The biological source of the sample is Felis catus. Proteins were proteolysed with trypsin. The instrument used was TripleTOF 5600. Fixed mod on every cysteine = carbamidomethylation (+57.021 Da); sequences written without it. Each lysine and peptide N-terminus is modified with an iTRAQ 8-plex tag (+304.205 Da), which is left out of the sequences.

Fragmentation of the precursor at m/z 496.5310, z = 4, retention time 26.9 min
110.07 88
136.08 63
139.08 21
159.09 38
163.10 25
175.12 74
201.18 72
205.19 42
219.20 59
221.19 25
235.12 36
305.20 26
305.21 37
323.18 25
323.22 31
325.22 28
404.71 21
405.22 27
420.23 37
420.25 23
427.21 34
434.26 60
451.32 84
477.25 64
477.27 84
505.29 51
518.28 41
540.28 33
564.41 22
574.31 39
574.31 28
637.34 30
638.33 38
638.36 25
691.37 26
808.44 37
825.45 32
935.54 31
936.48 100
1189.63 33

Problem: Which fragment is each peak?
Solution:
175.12  y1 +R
427.21  y3 +HD
637.34  y5 +PL
477.27  b2 +DG
574.31  b3 +P
808.44  b5 +PH
936.48  b6 +Q
518.28  b7(2+) +V
110.07  immonium H
305.21  whole tag

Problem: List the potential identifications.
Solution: DGPPHQVLVVPLHDR (99%)

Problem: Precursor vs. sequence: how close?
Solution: Calculated m/z: 496.5324; error: -2.8 ppm.

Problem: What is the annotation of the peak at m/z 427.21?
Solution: That peak, m/z 427.21, is y3: the last 3 residues (HDR), charge 1+.